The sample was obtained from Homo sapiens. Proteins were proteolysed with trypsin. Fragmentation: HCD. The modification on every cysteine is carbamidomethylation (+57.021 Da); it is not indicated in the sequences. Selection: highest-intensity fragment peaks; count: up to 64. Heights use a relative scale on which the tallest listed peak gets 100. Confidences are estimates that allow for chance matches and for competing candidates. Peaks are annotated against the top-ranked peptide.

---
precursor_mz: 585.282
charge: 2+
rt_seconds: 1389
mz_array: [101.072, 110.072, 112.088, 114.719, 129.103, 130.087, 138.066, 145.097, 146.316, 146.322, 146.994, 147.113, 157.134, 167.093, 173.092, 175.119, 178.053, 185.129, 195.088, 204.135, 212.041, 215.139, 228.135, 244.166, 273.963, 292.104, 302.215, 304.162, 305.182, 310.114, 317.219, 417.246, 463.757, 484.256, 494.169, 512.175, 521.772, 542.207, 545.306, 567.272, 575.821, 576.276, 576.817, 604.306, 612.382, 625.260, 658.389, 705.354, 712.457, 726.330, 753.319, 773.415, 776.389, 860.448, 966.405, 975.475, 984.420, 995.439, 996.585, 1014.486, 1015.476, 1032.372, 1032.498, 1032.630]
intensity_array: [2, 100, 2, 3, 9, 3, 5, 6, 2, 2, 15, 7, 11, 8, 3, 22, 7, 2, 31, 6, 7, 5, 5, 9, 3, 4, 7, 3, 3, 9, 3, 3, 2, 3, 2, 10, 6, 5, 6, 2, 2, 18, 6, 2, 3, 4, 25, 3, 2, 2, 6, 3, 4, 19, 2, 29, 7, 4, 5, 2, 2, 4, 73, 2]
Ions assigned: immonium Q = 101.072, immonium H = 110.072, immonium R-NH3 = 112.088, a2+ = 167.093, y1+ = 175.119, b2+ = 195.088, b3-H2O+ = 292.104, y2+ = 304.162, b3+ = 310.114, y3+ = 417.246, b5-H2O+ = 494.169, b5+ = 512.175, y4+ = 545.306, prec-H2O++ = 576.276, b6+ = 625.260, y5+ = 658.389, b7+ = 753.319, y6+ = 773.415, y7+ = 860.448, y8+ = 975.475, b9+ = 995.439, y9-H2O+ = 1014.486, y9-NH3+ = 1015.476, y9+ = 1032.498
Interpretation: HGDSDLQLER
Estimated confidence: 99%
Modifications: none | Backbone bonds with an ion: 9 of 9 | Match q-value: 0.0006 | Measured neutral mass: 1168.549 Da | Cleavage: one end was not made by the enzyme | Residues whose order the peaks leave open: none